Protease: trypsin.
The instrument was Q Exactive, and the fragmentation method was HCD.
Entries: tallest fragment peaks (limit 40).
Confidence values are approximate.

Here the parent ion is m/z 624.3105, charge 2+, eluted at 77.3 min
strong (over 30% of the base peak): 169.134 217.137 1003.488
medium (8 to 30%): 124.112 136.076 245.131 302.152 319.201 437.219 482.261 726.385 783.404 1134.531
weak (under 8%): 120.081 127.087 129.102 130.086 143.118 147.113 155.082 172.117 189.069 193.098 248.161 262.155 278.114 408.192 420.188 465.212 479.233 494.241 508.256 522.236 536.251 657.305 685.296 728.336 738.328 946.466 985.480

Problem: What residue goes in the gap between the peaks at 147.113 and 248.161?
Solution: A residue mass of 101.048, that of threonine (T), matches the observed gap of 101.048.

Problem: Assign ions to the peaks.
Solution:
147.113 y1+ +K
248.161 y2+ +T
319.201 y3+ +A
482.261 y4+ +Y
726.385 y6+ +PF
783.404 y7+ +G
946.466 y8+ +Y
1003.488 y9+ +G
1134.531 y10+ +M
245.131 b2+ +IM
302.152 b3+ +G
465.212 b4+ +Y
522.236 b5+ +G
129.102 y1-H2O+
130.086 y1-NH3+
985.480 y9-H2O+
217.137 a2+
437.219 a4+
494.241 a5+
127.087 internal-GP-CO
155.082 internal-GP
189.069 internal-MG
278.114 internal-GYG
408.192 internal-PFY
120.081 imm(F)
136.076 imm(Y)

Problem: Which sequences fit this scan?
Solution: IMGYGPFYATK - 99%

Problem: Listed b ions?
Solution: b2, b3, b4 and b5.